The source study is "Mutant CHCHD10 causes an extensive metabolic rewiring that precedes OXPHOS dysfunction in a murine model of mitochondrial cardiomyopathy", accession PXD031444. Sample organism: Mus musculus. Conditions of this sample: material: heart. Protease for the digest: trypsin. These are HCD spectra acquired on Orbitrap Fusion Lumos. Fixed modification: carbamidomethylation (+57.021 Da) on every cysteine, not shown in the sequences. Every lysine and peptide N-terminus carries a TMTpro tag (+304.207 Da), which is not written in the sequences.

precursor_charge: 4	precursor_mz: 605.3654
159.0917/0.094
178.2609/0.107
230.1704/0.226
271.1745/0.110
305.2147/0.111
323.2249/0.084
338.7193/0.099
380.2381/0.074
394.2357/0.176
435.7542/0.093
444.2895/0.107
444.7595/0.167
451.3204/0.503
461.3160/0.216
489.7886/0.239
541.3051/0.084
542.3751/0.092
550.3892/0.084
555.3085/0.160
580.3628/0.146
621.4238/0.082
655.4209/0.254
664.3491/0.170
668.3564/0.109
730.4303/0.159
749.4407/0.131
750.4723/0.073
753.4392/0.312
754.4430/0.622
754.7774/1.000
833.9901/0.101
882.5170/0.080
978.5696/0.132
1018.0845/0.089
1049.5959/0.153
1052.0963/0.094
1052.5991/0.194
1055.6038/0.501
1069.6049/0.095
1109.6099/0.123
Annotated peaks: 451.3204 is y1 +K | 542.3751 is y4(2+) +SLK | 833.9901 is y9(2+) | 882.5170 is y10(2+) +P | 461.3160 is b1 +R | 655.4209 is b3 +PP | 978.5696 is b6 +PPE | 489.7886 is b6(2+) | 1109.6099 is b7 +M | 555.3085 is b7(2+) | 668.3564 is b9(2+) +PE | 271.1745 is b2-17(2+) | 305.2147 is cleaved tag
Likeliest peptide: RPPPPEMPESLKK (almost certain, 99%)
Molecular formula: C91[13C]21H187N21[15N]6O28S
Monoisotopic mass: 2417.4286 Da
Precursor mass error: +1.6 ppm
Matched intensity: 30%
Cleavages seen: 7 of 12
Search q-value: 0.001
Protein: Solute carrier family 25 member 3 (Slc25a3, Q8VEM8)
Organism: Mus musculus
Observed mass: 2417.432 Da
Order not fixed by the main ion series: P5-E6, P8-E9, S10-K12